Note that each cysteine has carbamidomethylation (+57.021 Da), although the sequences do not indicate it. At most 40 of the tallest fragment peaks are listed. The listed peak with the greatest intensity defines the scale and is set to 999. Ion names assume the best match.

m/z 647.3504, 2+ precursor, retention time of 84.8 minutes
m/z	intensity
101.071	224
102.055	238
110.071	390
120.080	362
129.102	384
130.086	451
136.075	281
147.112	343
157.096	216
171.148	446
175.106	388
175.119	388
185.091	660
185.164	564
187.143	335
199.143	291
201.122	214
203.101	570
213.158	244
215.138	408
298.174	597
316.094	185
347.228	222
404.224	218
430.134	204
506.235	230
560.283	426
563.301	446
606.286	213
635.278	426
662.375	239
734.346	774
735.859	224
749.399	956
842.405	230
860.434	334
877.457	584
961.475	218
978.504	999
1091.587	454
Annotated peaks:
- y1, 147.112
- y3, 347.228
- y5, 563.301
- y7, 749.399
- y8, 877.457
- y9, 978.504
- y10, 1091.587
- b2, 203.101
- y1-18, 129.102
- y1-17, 130.086
- y8-17, 860.434
- y9-17, 961.475
- b2-18, 185.091
- b3-18, 298.174
- a2, 175.106
- int(TL-28), 187.143
- int(SL), 201.122
- int(TL), 215.138
- Imm-Q, 101.071
- Imm-E, 102.055
Proposed peptide: TTLTQSVSESLK (99%)
Modifications: none | Molecular formula: C54H96N14O22 | Theoretical neutral mass: 1292.6824 Da | Error: +3.0 ppm | Explained intensity: 58% | Backbone bonds with an ion: 7 of 11 | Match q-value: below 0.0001 | Stretches of unproven order: S6-V7, S8-E9, S10-L11

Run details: Taxonomy: Mus musculus. Sample details: treatment: proximity labeling with Lamp1 bait. Cleaved with trypsin. Mass spectrometer Q Exactive, fragmentation HCD.